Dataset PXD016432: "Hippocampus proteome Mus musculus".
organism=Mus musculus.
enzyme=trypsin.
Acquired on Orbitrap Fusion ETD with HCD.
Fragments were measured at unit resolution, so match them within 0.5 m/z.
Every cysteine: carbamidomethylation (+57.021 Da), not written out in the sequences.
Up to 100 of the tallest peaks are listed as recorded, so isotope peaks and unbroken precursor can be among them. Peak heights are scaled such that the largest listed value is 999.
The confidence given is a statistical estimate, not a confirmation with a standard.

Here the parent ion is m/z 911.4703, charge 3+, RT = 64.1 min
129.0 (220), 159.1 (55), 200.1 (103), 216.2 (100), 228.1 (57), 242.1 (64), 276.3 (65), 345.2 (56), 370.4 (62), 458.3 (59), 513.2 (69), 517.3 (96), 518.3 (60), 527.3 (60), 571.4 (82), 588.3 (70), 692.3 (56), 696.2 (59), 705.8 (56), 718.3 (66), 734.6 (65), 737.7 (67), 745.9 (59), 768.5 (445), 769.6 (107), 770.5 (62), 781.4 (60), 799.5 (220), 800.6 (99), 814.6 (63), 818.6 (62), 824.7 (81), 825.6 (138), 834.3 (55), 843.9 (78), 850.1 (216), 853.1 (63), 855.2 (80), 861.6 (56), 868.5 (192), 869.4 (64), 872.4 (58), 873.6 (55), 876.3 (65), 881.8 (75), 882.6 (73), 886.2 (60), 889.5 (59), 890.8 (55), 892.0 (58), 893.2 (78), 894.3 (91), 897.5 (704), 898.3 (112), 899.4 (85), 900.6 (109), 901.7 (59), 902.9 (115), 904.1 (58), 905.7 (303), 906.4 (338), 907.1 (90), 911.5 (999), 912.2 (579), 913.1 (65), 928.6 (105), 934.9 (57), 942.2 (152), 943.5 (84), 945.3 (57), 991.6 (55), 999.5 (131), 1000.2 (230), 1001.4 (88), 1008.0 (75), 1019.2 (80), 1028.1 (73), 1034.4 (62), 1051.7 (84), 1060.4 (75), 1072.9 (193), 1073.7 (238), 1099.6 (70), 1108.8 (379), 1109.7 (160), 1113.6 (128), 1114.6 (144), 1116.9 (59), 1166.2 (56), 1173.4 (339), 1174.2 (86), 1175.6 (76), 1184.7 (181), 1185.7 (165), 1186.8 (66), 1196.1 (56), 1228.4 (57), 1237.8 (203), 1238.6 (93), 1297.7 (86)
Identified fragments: {"129.0": "y1-18", "242.1": "b2-17", "517.3": "y5 or b4", "588.3": "b5", "781.4": "y8-18", "799.5": "y8", "800.6": "y8 iso1", "850.1": "y16(2+)", "902.9": "b16(2+)", "905.7": "parent-18(3+)", "906.4": "y17(2+)", "928.6": "y9", "942.2": "y18(2+)", "999.5": "y19(2+)", "1034.4": "b9", "1051.7": "b19(2+)", "1108.8": "y21(2+) or b20(2+)", "1113.6": "y11", "1173.4": "y22(2+)", "1184.7": "y12", "1185.7": "y12 iso1", "1237.8": "y23(2+)", "1297.7": "y13"}
Peptide call: SK[Carbamyl]EEAFDAICQLIAGKEPANIGVTK, probability 45%; or [Carbamyl]-SKEEAFDAICQLIAGKEPANIGVTK, probability 10%; or another sequence or form, probability 45%